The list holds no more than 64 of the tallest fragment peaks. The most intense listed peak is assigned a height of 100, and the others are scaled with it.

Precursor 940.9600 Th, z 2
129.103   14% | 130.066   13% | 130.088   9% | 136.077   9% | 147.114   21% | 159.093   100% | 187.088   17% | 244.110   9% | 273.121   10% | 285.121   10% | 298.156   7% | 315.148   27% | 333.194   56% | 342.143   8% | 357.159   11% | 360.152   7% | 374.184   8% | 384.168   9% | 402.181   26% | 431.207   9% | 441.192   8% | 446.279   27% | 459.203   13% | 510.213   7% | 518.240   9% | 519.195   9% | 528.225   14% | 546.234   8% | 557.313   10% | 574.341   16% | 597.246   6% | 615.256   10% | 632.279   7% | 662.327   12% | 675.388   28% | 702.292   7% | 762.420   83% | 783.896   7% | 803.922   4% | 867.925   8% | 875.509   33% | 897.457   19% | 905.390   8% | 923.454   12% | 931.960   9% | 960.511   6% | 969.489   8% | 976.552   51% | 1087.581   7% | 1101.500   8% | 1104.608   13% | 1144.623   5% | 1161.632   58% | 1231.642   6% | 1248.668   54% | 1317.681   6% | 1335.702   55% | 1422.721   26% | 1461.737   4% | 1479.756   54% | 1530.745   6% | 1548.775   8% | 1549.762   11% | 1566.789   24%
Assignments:
mz,ion
147.11,y1 +K
333.19,y2 +W
446.28,y3 +L
574.34,y4 +Q
675.39,y5 +T
762.42,y6 +S
875.51,y7 +L
976.55,y8 +T
1104.61,y9 +Q
1161.63,y10 +G
1248.67,y11 +S
1335.70,y12 +S
1422.72,y13 +S
1479.76,y14 +G
1566.79,y15 +S
783.90,y15^2
315.15,b3 +AGW
402.18,b4 +S
459.20,b5 +G
546.23,b6 +S
905.39,b10
129.10,y1-H2O
130.09,y1-NH3
557.31,y4-NH3
1087.58,y9-NH3
1231.64,y11-NH3
1317.68,y12-H2O
1461.74,y14-H2O
1548.78,y15-H2O
1549.76,y15-NH3
867.93,y16-H2O^2
384.17,b4-H2O
441.19,b5-H2O
528.23,b6-H2O
615.26,b7-H2O
702.29,b8-H2O
1101.50,b12-H2O
1530.75,b16-H2O
374.18,a4
431.21,a5
518.24,a6
931.96,precursor-H2O^2
244.11,internal GW
273.12,internal SGQ
360.15,internal SSGQ
159.09,imm. W
Candidates, best first:
#1 AGWSGSSSGQTLSTQLWK, 99%
Modifications: none | Molecular formula: C82H125N23O28 | Calculated mass: 1879.9064 Da | Share of listed intensity explained: 85% | Bonds covered: 15 of 17 | Protein's organism: Homo sapiens | Measured neutral mass: 1879.905 Da | Order not shown by the fragments: A1-W3

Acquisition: The sample under study is from Homo sapiens. The experiment used HCD for fragmentation.